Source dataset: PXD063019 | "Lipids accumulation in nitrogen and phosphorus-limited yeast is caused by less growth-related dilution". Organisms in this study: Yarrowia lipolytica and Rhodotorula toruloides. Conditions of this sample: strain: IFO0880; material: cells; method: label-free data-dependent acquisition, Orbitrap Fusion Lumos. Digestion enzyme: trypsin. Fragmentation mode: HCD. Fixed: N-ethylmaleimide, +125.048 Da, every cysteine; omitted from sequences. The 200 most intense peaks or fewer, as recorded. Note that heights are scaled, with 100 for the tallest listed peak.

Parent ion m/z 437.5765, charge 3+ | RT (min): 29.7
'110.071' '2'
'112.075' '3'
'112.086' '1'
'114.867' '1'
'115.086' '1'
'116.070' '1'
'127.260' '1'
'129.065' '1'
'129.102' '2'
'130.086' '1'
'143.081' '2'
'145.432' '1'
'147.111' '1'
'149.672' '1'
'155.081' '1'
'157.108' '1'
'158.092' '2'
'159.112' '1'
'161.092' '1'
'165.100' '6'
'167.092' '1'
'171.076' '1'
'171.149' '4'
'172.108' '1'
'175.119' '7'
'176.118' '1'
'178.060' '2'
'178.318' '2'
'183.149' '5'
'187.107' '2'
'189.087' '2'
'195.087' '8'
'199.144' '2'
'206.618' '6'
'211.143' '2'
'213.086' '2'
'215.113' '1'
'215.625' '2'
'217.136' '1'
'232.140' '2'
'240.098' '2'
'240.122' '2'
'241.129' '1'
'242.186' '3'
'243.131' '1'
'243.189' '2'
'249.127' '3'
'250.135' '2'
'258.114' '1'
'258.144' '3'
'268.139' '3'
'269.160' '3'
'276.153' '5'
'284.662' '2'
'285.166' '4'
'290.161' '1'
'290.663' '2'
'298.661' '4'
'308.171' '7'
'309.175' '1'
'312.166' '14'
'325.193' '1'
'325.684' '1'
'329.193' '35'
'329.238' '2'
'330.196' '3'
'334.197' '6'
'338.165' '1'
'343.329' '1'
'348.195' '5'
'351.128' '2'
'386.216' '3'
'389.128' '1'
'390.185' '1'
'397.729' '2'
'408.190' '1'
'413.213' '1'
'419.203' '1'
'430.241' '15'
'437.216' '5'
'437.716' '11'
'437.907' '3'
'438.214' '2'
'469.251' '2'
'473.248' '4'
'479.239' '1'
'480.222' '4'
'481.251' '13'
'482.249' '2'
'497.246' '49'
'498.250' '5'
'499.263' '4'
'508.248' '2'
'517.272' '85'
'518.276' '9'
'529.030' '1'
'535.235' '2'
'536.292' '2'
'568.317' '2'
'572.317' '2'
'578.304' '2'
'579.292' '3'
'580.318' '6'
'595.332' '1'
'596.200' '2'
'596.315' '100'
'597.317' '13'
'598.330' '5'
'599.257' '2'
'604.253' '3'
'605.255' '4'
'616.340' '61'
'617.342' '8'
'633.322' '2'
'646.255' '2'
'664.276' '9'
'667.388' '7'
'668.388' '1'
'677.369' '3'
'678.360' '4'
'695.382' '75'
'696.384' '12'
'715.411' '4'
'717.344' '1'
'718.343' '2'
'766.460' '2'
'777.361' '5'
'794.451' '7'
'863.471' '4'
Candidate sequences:
  QRPDVVVSTPGR (99%)
Theoretical neutral mass: 1309.7102 Da; Bond coverage: 9 of 11; Measured neutral mass: 1309.708 Da; Stretches of unproven order: Q1-R2, P3-D4
Fragment ions: {"112.086": "Imm-R-NH3", "155.081": "internal PG", "157.108": "y1-H2O", "158.092": "y1-NH3", "159.112": "internal VS-CO", "161.092": "internal ST-CO", "165.100": "y3^2+", "171.076": "internal ST-H2O", "171.149": "internal VV-CO", "175.119": "y1", "187.107": "internal VS", "189.087": "internal ST", "199.144": "internal VV", "206.618": "y4-H2O^2+", "213.086": "internal PD", "215.113": "y2-NH3", "215.625": "y4^2+", "232.140": "y2", "240.122": "b4-H2O^2+", "249.127": "b4^2+", "250.135": "y5-H2O^2+", "268.139": "b2-NH3", "285.166": "b2", "298.661": "b5^2+", "312.166": "y3-NH3", "329.193": "y3", "330.196": "y3 isotope", "348.195": "b6^2+", "397.729": "b7^2+", "413.213": "y4-NH3", "430.241": "y4", "469.251": "a4", "479.239": "b4-H2O", "480.222": "b4-NH3", "497.246": "b4", "498.250": "b4 isotope", "499.263": "y5-H2O", "517.272": "y5", "518.276": "y5 isotope", "568.317": "a5", "578.304": "b5-H2O", "579.292": "b5-NH3", "596.315": "b5", "597.317": "b5 isotope", "598.330": "y6-H2O", "616.340": "y6", "617.342": "y6 isotope", "667.388": "a6", "668.388": "a6 isotope", "677.369": "b6-H2O", "678.360": "b6-NH3", "695.382": "b6", "696.384": "b6 isotope", "715.411": "y7", "766.460": "a7", "794.451": "b7", "863.471": "b8-H2O"}